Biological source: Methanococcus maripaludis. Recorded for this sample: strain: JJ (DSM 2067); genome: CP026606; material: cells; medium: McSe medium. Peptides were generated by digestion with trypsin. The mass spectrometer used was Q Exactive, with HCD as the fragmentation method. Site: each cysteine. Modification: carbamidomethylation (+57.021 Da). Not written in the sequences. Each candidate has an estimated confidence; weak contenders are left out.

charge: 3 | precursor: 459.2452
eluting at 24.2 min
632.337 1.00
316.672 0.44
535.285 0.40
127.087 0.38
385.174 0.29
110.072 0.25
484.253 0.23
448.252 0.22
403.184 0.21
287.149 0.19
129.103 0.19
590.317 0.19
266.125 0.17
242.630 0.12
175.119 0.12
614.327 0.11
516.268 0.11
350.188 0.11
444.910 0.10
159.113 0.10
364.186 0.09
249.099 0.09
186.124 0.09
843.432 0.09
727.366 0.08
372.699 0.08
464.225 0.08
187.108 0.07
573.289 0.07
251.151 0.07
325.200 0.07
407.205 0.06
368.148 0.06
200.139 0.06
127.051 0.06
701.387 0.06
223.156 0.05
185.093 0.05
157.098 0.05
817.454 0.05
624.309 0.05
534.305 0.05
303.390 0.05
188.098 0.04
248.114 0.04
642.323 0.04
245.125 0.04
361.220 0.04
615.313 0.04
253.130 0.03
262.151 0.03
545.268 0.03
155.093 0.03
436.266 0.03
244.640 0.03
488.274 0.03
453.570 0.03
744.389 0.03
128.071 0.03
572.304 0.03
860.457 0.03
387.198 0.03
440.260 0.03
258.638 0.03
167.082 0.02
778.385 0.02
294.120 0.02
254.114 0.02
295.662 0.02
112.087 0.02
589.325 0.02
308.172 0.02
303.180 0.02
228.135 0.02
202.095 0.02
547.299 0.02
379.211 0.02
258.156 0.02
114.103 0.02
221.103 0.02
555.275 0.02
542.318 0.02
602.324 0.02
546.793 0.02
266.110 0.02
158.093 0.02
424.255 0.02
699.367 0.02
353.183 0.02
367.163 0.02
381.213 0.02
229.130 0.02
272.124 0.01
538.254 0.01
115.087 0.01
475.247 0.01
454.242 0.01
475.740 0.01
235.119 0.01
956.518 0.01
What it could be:
  HQHIGK[Carbamyl]PSSVSR - 0.45
  HQHLGK[Carbamyl]PSSVSR - 0.45
These differ only by I and L, which have the same mass.
Precursor neutral mass: 1374.714 Da
Assigned peaks (best match):
110.072	imm. H
112.087	imm. R-NH3
157.098	internal PS-CO
158.093	y1-NH3
159.113	internal SV-CO
167.082	internal PS-H2O
175.119	y1
185.093	internal PS
187.108	internal SV
202.095	b3++
223.156	internal HI-CO
229.130	internal GK[Carbamyl]
245.125	y2-NH3
248.114	b2-H2O
249.099	b2-NH3
251.151	internal HI
254.114	internal PSS-H2O
258.638	b4++
262.151	y2
266.125	b2
272.124	internal PSS
287.149	b5++
308.172	internal HIG
316.672	y6++
361.220	y3
364.186	b6-NH3++
372.699	b6++
379.211	internal QHI
385.174	b3-H2O
403.184	b3
448.252	y4
453.570	precursor-NH3+++
488.274	a4
516.268	b4
535.285	y5
555.275	b5-H2O
573.289	b5
614.327	y6-H2O
615.313	y6-NH3
632.337	y6
727.366	b6-NH3
744.389	b6
843.432	y8-NH3
860.457	y8
956.518	y9-NH3